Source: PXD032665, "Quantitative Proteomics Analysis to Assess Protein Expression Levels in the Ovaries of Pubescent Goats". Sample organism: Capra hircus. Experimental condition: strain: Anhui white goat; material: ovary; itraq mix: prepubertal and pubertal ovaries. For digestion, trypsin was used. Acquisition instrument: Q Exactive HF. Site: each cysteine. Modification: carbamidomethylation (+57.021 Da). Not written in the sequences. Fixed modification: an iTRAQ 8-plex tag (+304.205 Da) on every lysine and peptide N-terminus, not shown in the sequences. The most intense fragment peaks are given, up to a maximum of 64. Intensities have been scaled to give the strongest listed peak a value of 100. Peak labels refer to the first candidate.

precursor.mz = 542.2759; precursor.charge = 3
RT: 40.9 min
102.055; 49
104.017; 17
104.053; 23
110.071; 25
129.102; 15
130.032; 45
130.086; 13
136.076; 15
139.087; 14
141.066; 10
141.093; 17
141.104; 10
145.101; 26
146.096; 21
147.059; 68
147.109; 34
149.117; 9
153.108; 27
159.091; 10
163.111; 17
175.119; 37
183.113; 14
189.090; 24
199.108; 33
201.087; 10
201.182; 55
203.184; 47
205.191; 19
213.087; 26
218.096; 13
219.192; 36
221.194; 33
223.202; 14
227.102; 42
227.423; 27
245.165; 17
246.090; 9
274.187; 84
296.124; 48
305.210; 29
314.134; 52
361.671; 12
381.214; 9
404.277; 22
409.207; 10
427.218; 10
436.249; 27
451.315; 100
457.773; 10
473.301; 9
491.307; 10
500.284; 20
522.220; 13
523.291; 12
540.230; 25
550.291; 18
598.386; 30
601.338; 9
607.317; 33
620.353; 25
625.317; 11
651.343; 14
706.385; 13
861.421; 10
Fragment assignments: [(102.06, "imm E"), (104.05, "imm M"), (175.12, "y1+"), (274.19, "y2+"), (305.21, "whole tag"), (436.25, "b1+"), (500.28, "y4+"), (550.29, "b2+"), (601.34, "y5+"), (651.34, "b3+"), (861.42, "y7+")]
Putative peptide: MNTLEMTPEVR, 90%
PTMs: only the fixed ones
Chemical formula: C61[13C]7H117N18[15N]O22S2
Calculated mass: 1623.8267 Da
Cleavages seen: 8 of 10
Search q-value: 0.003
Precursor neutral mass: 1623.806 Da